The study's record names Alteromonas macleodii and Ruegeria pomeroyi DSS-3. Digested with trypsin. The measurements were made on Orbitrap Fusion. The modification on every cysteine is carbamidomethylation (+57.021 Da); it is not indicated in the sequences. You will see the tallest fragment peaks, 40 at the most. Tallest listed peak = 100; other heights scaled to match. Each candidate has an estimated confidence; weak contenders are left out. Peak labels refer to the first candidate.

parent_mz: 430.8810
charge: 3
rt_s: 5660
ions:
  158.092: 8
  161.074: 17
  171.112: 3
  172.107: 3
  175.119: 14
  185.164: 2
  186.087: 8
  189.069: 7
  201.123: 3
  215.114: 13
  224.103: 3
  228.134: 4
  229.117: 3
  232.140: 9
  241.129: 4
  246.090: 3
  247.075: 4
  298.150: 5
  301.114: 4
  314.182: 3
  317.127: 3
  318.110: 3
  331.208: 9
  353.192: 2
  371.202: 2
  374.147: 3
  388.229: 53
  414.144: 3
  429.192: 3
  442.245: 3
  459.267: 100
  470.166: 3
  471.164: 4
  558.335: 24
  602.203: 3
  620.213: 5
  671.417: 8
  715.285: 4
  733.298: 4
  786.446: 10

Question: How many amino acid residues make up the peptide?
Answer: 14 residues in total.

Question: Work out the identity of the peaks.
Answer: 175.12: y_1 +R, 232.14: y_2 +G, 331.21: y_3 +V, 388.23: y_4 +G, 459.27: y_5 +A, 558.34: y_6 +V, 671.42: y_7 +L, 786.45: y_8 +D, 189.07: b_2 +GM, 246.09: b_3 +G, 374.15: b_5 +GA, 620.21: b_7 +MD, 733.30: b_8 +L, 158.09: y_1-NH3, 215.11: y_2-NH3, 314.18: y_3-NH3, 371.20: y_4-NH3, 442.25: y_5-NH3, 602.20: b_7-H2O, 715.29: b_8-H2O, 161.07: a_2, 171.11: VA internal, 186.09: GGA internal, 201.12: DL-CO internal, 228.13: VAG internal, 229.12: DL internal, 247.08: MD internal, 317.13: MGGA internal, 318.11: AMD internal

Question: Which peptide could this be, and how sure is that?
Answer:
1. GMGGAMDLVAGVGR - almost certain, 99%

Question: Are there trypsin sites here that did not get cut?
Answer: No.

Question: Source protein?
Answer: 3-oxoadipate CoA-succinyl transferase, beta subunit (dxnH, Q5LNX0, Ruegeria pomeroyi), residues 124 to 137.

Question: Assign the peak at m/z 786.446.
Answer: m/z 786.446 = y_8; the last 8 residues (DLVAGVGR), charge 1+.